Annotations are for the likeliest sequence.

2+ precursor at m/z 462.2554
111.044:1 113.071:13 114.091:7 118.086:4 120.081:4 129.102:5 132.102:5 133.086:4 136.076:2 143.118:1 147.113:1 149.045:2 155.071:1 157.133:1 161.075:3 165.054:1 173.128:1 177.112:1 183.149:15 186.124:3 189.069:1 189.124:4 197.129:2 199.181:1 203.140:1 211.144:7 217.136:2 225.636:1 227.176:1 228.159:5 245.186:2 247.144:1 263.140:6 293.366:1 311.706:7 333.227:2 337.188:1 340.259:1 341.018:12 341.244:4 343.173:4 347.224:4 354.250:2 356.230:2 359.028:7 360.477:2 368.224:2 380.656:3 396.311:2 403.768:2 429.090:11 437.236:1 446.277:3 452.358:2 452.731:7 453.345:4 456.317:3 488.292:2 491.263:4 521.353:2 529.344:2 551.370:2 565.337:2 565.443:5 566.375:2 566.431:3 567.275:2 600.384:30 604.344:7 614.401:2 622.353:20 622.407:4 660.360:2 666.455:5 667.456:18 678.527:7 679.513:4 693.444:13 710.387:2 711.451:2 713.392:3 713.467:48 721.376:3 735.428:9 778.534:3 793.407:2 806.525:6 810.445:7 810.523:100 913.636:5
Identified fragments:
y1 +L 132.102
y2 +A 203.140
y4 +FS 437.236
y5 +K 565.337
y6 +G 622.353
y7 +I 735.428
y7 2+ 368.224
b2 +GM 189.069
b7 721.376
y1-H2O 114.091
y6-H2O 604.344
a2 161.075
immonium F 120.081
ID: GMIGKFSAL
Probability correct: 0.90
Mods: none
Precursor mass error: +1.8 ppm
Bonds covered: 6 of 8
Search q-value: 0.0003
Protein: Solute carrier family 23 member 2 (SLC23A2, Q9UGH3)
Position in protein: 470-478
Taxon: Homo sapiens
Measured neutral mass: 922.496 Da
Apparently also in the isolation window: LPLARLAAV (2+, m/z 462.31): y1 118.086, y2 189.124, b2 211.144, y5 529.344, b5 551.370, y6 600.384, y7 713.467, b8 806.525, y8 810.523

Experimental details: The analysed material came from Homo sapiens. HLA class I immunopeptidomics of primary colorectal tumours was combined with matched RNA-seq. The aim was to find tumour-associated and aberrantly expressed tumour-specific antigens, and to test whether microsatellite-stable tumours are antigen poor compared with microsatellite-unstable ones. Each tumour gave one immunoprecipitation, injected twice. Recorded for this sample: material: primary tumor tissue (colon); clinical group: colorectal adenocarcinoma; extract: HLA class I peptides (W6/32 immunoprecipitation). Digestion: none; peptides measured without protease treatment. Spectra were acquired on Orbitrap Ascend.